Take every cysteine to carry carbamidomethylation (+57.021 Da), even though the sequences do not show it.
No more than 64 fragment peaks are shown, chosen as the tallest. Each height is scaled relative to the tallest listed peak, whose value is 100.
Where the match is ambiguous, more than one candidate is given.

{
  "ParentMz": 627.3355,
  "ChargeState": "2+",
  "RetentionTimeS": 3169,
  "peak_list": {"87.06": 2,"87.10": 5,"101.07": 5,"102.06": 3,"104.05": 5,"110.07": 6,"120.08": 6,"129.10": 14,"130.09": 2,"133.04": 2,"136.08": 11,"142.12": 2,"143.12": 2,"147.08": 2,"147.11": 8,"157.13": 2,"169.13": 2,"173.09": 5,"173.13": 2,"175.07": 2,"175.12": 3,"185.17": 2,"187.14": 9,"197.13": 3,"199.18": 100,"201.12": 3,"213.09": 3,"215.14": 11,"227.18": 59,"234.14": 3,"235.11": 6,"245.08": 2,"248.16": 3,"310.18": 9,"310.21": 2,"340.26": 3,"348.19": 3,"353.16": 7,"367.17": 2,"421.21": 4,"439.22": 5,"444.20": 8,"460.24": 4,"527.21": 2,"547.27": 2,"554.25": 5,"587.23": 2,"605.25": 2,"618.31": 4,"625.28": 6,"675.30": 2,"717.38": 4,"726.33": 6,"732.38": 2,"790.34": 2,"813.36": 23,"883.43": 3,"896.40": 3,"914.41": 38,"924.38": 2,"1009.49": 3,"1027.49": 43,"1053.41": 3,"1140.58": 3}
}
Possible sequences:
- LIITSTADEYK - likely, 80%
- LLITSTADEYK - unlikely, 20%
Observed mass: 1252.656 Da
Assignments (first sequence): immonium E (102.06) | y1-H2O (129.10) | y1-NH3 (130.09) | immonium Y (136.08) | y1 (147.11) | TA internal (173.09) | IT-CO internal (187.14) | IT-H2O internal (197.13) | a2 (199.18) | IT internal (215.14) | b2 (227.18) | DE internal (245.08) | y2 (310.18) | b3 (340.26) | y3-H2O (421.21) | y3 (439.22) | y4 (554.25) | y5 (625.28) | y6 (726.33) | y7 (813.36) | y8-H2O (896.40) | y8 (914.41) | y9-H2O (1009.49) | y9 (1027.49) | y10 (1140.58)

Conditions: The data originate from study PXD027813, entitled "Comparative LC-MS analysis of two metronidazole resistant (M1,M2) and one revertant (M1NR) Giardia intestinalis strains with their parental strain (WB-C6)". Organism: Giardia lamblia ATCC 50803. Trophozoites grown to 80% confluence in TYI-S-33, PBS-washed pellets lysed in octyl glucopyranoside/6 M urea, reduced, alkylated, on-filter trypsin digest; label-free 150 min C18 reversed-phase gradient on Q Exactive Plus Orbitrap. Recorded for this sample: material: trophozoite cells; medium: TYI-S-33; strain: WB-C6; genotype: parental, metronidazole sensitive. Peptides were generated by digestion with trypsin. Acquisition: HCD on Q Exactive Plus.